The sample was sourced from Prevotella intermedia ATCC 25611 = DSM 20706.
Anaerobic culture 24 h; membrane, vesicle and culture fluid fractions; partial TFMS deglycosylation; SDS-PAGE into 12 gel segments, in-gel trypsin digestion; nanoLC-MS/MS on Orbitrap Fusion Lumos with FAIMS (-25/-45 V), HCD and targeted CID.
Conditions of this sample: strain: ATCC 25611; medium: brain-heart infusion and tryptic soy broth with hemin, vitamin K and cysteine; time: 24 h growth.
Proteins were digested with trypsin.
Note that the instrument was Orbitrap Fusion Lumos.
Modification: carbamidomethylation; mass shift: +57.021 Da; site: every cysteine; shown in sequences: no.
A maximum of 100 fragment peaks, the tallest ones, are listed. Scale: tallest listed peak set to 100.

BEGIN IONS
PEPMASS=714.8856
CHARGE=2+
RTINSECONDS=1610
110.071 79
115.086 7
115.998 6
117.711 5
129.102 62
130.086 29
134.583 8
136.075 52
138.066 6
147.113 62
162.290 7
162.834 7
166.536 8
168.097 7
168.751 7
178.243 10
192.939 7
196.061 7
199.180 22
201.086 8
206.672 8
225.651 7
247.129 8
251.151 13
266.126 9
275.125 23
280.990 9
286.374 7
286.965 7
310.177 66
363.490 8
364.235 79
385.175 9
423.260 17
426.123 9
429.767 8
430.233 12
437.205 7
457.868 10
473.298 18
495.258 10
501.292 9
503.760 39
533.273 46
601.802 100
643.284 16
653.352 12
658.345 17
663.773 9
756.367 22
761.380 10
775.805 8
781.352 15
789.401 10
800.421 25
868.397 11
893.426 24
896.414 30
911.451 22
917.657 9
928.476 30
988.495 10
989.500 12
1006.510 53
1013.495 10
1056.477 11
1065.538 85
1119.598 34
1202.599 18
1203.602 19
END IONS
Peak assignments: y1 +K 147.113, y2 +Y 310.177, y3 +L 423.260, y5 +TE 653.352, y6 +F 800.421, y7 +Q 928.476, y8 +H 1065.538, y8^2 533.273, y9 +H 1202.599, y9^2 601.802, y10^2 +I 658.345, b3 +IIH 364.235, b4 +H 501.292, b8 1006.510, b8^2 503.760, b9 +L 1119.598, y1-H2O 129.102, y1-NH3 130.086, y7-NH3 911.451, b7-H2O^2 430.233, b8-H2O 988.495, a2 199.180, a4 473.298, internal-HH-CO 247.129, internal-IH 251.151, internal-HQ 266.126, internal-HH 275.125, imm. H 110.071, imm. Y 136.075, b8-H2O+i 989.500, y9+i 1203.602
Proposed peptides:
- IIHHQFTELYK: firm, 99%
Mods: none | Monoisotopic mass: 1427.7561 Da | Mass error: +0.4 ppm | Explained intensity: 74% | Backbone bonds with an ion: 9 of 10 | Source protein: 4-hydroxy-tetrahydrodipicolinate synthase (dapA, A0A2M8M7C7) | Taxon: Prevotella intermedia | Neutral mass: 1427.757 Da | Order not shown by the fragments: T7-E8